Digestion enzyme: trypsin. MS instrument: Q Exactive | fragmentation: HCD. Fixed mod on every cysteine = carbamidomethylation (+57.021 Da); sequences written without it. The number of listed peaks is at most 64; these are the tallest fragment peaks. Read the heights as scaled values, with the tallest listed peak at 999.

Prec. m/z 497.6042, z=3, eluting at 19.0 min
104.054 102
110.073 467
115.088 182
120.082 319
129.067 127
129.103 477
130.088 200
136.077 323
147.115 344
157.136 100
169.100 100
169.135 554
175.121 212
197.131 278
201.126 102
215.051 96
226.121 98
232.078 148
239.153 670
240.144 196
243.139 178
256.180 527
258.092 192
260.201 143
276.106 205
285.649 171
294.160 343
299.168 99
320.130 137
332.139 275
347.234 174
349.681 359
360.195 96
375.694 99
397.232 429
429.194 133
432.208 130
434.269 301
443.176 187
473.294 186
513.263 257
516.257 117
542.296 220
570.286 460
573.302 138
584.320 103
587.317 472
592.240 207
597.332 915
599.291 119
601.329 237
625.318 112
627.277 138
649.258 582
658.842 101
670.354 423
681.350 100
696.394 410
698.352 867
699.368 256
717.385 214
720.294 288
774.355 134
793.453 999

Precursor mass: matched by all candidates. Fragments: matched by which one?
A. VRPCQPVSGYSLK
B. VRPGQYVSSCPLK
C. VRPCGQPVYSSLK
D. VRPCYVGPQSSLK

C = VRPCGQPVYSSLK. Matched b and y ions per candidate: 5 for A, 3 for B, 14 for C and 6 for D.

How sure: confident, 99%
Peak labels: b(2)-NH3++ at 120.082, y(1)-H2O at 129.103, y(1)-NH3 at 130.088, Y immonium at 136.077, y(1) at 147.115, internal-PV-CO at 169.135, internal-PV at 197.131, internal-SL at 201.126, internal-QP at 226.121, b(2)-NH3 at 239.153, b(2) at 256.180, internal-PC at 258.092, y(2) at 260.201, b(5)++ at 285.649, y(5)++ at 299.168, y(3) at 347.234, b(6)++ at 349.681, internal-PVY at 360.195, y(7)++ at 397.232, y(4) at 434.269, internal-PCGQ at 443.176, b(4) at 513.263, a(5) at 542.296, b(5) at 570.286, y(5) at 597.332, a(6) at 670.354, y(6) at 696.394, b(6) at 698.352, y(7) at 793.453